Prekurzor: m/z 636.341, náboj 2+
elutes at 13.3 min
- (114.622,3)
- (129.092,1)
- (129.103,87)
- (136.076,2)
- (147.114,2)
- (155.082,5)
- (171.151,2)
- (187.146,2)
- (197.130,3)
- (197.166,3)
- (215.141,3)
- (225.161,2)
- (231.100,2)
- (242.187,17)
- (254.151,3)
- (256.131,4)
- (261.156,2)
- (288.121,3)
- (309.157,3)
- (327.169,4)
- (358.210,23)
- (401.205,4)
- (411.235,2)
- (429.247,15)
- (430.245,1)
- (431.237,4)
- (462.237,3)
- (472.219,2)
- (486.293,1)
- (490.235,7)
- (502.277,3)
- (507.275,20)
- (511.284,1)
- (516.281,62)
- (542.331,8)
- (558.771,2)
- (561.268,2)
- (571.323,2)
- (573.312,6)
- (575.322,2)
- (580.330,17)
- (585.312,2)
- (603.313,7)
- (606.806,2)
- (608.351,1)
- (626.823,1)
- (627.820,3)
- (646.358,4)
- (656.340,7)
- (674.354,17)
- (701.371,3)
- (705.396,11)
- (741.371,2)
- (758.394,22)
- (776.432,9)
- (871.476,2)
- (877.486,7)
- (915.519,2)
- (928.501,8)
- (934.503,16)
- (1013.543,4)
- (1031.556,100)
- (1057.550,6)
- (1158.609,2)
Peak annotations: 431.237 -> y4 | 502.277 -> y5 | 573.312 -> y6 | 701.371 -> y7 | 758.394 -> y8 | 871.476 -> y9 | 928.501 -> y10 | 1057.550 -> y11 | 215.141 -> b2 | 401.205 -> b4 | 741.371 -> y8-NH3 | 197.130 -> b2-H2O | 187.146 -> a2 | 627.820 -> prec-NH3²⁺
Peptide: ITEGIGQAAGAQR
Est. probability: 90%
Close rivals: none
Modifications: none
Intensity explained: 12%
Bonds covered: 8 of 12
Source protein: Methyl-accepting chemotaxis protein, putative (DVU_0018, Q72G42)
Position in protein: 716-728
Organism: Nitratidesulfovibrio vulgaris
Measured neutral mass: 1270.667 Da
Order taken from the database: I1-T2, G10-R13
Probable co-eluting peptide: LKPGTAYIAPGGK/2 at m/z 636.87, with 147.114 -> y1 | 242.187 -> b2 | 261.156 -> y3 | 358.210 -> y4 | 429.247 -> y5 | 542.331 -> y6 | 705.396 -> y7 | 776.432 -> y8 | 877.486 -> y9 | 934.503 -> y10 | 1031.556 -> y11

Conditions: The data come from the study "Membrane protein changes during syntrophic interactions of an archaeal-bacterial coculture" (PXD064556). Species listed for the study: Nitratidesulfovibrio vulgaris str. Hildenborough and Methanococcus maripaludis S2. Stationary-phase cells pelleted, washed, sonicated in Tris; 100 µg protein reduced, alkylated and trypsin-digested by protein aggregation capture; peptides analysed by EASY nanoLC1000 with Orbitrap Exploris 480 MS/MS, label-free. Conditions of this sample: material: whole cells; medium: CCMA medium, anaerobic, 37 °C; time: stationary phase. enzyme=trypsin. Fragmentation by HCD; spectra measured on Orbitrap Exploris 480.